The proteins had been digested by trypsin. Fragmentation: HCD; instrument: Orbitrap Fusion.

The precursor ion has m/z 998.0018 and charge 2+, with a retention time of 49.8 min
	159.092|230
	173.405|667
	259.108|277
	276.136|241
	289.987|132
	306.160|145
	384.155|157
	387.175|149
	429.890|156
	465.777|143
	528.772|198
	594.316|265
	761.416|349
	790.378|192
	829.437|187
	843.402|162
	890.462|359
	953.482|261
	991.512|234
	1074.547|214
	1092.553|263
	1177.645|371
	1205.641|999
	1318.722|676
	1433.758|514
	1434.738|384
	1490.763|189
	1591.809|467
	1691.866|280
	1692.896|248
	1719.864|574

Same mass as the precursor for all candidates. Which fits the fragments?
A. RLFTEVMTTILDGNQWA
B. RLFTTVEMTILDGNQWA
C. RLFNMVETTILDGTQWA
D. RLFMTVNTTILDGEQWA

C

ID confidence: 0.99
Matched peaks: immonium W = 159.092, y2 = 276.136, b10-H2O++ = 594.316, b6 = 761.416, y7 = 790.378, b7 = 890.462, b16++ = 953.482, b8 = 991.512, b9-H2O = 1074.547, b9 = 1092.553, a10 = 1177.645, b10 = 1205.641, b11 = 1318.722, b12 = 1433.758, b13 = 1490.763, b14 = 1591.809, b15 = 1719.864